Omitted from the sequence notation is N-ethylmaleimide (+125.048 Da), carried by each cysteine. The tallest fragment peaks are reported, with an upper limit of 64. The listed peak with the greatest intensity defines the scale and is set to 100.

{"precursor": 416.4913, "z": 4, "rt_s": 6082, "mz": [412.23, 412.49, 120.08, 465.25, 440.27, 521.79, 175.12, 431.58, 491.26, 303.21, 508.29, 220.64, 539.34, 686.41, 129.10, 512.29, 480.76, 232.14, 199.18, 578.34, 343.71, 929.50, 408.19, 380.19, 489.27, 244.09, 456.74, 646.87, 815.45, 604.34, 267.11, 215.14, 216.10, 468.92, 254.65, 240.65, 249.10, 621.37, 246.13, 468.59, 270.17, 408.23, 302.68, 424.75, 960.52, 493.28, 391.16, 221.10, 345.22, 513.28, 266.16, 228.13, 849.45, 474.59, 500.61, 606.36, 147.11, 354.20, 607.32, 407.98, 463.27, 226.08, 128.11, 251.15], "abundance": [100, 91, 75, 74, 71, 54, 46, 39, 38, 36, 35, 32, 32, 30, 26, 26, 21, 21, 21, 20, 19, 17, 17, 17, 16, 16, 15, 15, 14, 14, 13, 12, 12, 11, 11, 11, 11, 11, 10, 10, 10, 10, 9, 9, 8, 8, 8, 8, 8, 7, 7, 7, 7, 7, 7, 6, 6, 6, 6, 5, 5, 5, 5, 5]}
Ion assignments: y(1) +R at 175.12, y(2) +K at 303.21, y(3) +H at 440.27, y(3)++ at 220.64, y(4) +V at 539.34, y(4)++ at 270.17, y(5) +F at 686.41, y(5)++ at 343.71, y(6) +E at 815.45, y(6)++ at 408.23, y(7) +N at 929.50, y(7)++ at 465.25, y(8)++ +I at 521.79, y(9)++ +L at 578.34, y(10)++ +H at 646.87, y(10)+++ at 431.58, y(11)+++ +E at 474.59, y(12)+++ +L at 512.29, b(4) at 508.29, b(4)++ at 254.65, b(5) +L at 621.37, b(7)++ +IN at 424.75, b(8)++ +E at 489.27, y(7)-NH3++ at 456.74, y(8)-NH3++ at 513.28, b(3)-NH3 at 354.20, b(4)-NH3 at 491.26, b(4)-NH3++ at 246.13, b(5)-NH3 at 604.34, b(5)-NH3++ at 302.68, b(8)-NH3 at 960.52, b(8)-NH3++ at 480.76, p-NH3++++ at 412.23, internal NE-CO at 216.10, internal NE-H2O at 226.08, internal IN at 228.13, internal NE at 244.09, internal EH-H2O at 249.10, internal HL at 251.15, internal HK at 266.16, internal EH at 267.11, internal LEH at 380.19, internal NEF at 391.16, internal LEHL at 493.28, immonium F at 120.08, p-NH3++++ M+1 at 412.49
Call: KLEHLINEFVHKR
Probability correct: 0.99
Modifications: none
Elemental formula: C76H123N23O19
Calculated monoisotopic mass: 1661.9366 Da
Precursor error: -0.3 ppm
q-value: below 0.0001
Organism: Drosophila melanogaster
Residues the ladder does not order: none

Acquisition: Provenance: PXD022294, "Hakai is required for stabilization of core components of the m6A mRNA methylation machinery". Sampled organism(s): Drosophila melanogaster. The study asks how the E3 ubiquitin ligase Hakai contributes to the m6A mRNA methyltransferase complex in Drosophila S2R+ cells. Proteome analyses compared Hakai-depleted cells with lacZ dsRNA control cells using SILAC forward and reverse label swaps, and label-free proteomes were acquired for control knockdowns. Conditions of this sample: strain: S2R+; material: cells; genotype: control knockdown (lacZ dsRNA). Digest: trypsin. MS instrument: Q Exactive Plus | fragmentation: HCD.